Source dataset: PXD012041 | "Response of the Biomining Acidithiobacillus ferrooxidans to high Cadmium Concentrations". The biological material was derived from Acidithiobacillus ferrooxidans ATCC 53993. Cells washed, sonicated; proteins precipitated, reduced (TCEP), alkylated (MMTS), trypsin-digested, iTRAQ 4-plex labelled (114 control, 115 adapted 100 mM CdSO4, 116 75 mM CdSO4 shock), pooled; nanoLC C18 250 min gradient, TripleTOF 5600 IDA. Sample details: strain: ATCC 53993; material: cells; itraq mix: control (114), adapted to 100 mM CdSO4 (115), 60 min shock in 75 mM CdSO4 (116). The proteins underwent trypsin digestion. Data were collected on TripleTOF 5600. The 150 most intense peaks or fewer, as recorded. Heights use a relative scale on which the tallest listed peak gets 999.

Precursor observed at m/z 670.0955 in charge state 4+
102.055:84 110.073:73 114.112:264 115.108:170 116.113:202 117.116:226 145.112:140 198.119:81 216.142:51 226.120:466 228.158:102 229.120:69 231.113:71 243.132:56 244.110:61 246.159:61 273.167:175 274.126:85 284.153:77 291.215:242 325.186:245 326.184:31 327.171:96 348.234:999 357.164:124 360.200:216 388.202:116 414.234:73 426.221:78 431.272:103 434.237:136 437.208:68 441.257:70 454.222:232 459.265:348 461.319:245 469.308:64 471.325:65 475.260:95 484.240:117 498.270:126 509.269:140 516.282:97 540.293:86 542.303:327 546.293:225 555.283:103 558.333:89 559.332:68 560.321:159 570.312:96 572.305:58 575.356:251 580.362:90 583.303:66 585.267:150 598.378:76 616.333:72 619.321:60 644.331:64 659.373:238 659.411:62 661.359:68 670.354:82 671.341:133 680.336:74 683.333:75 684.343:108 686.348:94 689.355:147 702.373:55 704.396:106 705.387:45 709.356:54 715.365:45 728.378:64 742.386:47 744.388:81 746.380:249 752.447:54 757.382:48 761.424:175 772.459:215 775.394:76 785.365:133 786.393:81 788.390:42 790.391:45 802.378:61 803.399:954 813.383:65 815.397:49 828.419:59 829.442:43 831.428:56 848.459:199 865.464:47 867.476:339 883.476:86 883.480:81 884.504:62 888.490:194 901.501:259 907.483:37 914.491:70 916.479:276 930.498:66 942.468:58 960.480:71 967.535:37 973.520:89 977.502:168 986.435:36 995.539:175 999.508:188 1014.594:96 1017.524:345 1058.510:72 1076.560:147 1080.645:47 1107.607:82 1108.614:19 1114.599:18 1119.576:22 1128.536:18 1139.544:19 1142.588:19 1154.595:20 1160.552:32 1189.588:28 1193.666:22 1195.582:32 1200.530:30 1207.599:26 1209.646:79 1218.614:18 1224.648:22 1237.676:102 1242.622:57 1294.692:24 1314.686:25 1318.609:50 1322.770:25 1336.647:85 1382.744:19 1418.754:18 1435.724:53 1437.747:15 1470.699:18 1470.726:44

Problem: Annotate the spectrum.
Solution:
  291.215 y1 +K[+144.1021]
  348.234 y2 +G
  461.319 y3 +I
  575.356 y4 +N
  704.396 y5 +E
  761.424 y6 +G
  848.459 y7 +S
  977.502 y8 +E
  1076.560 y9 +V
  1207.599 y10 +M
  1336.647 y11 +E
  1435.724 y12 +V
  273.167 b1 +[+144.1021]-Q
  360.200 b2 +S
  459.265 b3 +V
  560.321 b4 +T
  689.355 b5 +E
  746.380 b6 +G
  803.399 b7 +G
  916.479 b8 +I
  1017.524 b9 +T
  1114.599 b10 +P
  1242.622 b11 +Q
  1470.726 b13 +VE
  558.333 y4-NH3
  744.388 y6-NH3
  831.428 y7-NH3
  960.480 y8-NH3
  1189.588 y10-H2O
  709.356 y12-H2O(2+)
  441.257 b3-H2O
  542.303 b4-H2O
  728.378 b6-H2O
  999.508 b9-H2O
  1224.648 b11-H2O
  431.272 a3
  661.359 a5
  888.490 a8
  226.120 int. PQ
  231.113 int. MV
  325.186 int. PQV
  585.267 int. PQVEM
  102.055 immonium E
  114.112 reporter
  115.108 reporter
  116.113 reporter
  117.116 reporter
  559.332 y4-NH3 M+1

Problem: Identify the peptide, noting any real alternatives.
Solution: [+144.1021]-QSVTEGGITPQVEMVESGENIGK[+144.1021]
Confidence in the match: 99%
Probable second peptide in the scan: [+144.1021]-RPVTPGDQLELIANVSR, 3+, precursor 670.37. Ions: y4 475.260, y5 546.293, b4 598.378, b6 752.447, y7 772.459, b7 867.476, y8 901.501, b8 995.539, y9 1014.594, b9 1108.614, y12 1314.686